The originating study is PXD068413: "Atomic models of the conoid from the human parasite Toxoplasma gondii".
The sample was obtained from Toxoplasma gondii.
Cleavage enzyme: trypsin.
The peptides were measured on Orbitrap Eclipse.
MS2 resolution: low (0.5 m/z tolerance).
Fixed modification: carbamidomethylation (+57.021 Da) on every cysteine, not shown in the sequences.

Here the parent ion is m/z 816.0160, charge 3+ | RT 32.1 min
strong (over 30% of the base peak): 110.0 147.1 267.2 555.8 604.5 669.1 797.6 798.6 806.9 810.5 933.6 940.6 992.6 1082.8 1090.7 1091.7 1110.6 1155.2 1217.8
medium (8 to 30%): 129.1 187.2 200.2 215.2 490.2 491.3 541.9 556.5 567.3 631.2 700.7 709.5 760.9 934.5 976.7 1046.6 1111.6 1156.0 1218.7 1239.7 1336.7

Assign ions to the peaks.
  147.1 y1+ +K
  797.6 y7+
  1239.7 y11+
  1336.7 y12+ +P
  669.1 y12++
  1090.7 y19++
  1155.2 y20++ +E
  267.2 b2+ +HE
  1110.6 b9+
  555.8 b9++
  604.5 b10++ +P
  760.9 b13++ +PTD
  567.3 b5+ or y5+
  940.6 y16++ or b16++
  810.5 p-H2O+++
  110.0 imm H
  1111.6 b9+ isotope

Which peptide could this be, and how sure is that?
HENDAREEEPPTDEDDFSSVK
Confidence in the match: 0.99
Runners-up: none

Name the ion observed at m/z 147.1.
It is y1+ at m/z 147.1: the last residue (K), charge 1+.

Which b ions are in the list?
b2, b9, b10 and b13.

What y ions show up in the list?
y1, y7, y11, y12, y19 and y20.